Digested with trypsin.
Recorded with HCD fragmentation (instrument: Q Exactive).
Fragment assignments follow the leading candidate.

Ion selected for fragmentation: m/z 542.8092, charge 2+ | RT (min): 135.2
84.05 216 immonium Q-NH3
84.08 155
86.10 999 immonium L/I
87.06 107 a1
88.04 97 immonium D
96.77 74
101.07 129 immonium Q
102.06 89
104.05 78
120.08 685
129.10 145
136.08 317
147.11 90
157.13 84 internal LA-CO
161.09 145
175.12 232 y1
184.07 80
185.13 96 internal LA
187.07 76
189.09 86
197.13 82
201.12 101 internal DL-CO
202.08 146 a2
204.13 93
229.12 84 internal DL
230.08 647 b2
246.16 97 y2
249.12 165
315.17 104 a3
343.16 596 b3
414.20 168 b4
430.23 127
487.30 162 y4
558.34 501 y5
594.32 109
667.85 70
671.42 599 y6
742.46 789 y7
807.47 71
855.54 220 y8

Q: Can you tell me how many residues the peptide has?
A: Residue count: 10.

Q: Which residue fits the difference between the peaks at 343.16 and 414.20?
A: The spacing comes out at 71.04. That corresponds to alanine (A), residue mass 71.04.

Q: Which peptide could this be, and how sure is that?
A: NDLALAQLAR (secure, 99%)

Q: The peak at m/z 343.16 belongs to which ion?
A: m/z 343.16 is assigned as b3, that is, the first 3 residues (NDL), charge 1+.